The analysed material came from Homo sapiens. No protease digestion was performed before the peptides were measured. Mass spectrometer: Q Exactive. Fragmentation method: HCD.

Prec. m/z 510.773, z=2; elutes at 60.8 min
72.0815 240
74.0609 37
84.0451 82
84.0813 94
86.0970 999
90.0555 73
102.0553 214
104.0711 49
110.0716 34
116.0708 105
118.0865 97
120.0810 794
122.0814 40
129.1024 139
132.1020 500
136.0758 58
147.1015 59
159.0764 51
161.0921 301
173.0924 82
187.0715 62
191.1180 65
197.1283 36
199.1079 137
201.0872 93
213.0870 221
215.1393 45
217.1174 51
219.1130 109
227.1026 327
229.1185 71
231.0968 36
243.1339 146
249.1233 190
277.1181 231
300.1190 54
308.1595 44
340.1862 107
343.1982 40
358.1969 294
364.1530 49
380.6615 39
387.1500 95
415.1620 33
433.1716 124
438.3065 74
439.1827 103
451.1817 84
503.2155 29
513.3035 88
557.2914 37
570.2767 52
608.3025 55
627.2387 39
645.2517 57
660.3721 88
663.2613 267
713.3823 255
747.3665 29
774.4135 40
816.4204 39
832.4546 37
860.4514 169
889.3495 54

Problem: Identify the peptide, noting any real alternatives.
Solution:
1) AEKIDGVFAA, probability 0.99

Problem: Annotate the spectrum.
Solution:
86.0970	imm. L/I
120.0810	imm. F
161.0921	y2
713.3823	b7
72.0815	imm. V
102.0553	imm. E
860.4514	b8
84.0813	imm. K-NH3
201.0872	b2
84.0451	imm. E-H2O
173.0924	a2
90.0555	y1
308.1595	y3
557.2914	b5
832.4546	a8
Probably co-isolated: FESSPDPEL/2 at m/z 510.73, with y1 132.1020, b2 277.1181, y3 358.1969, b3 364.1530, b4 451.1817, y5 570.2767, b6 663.2613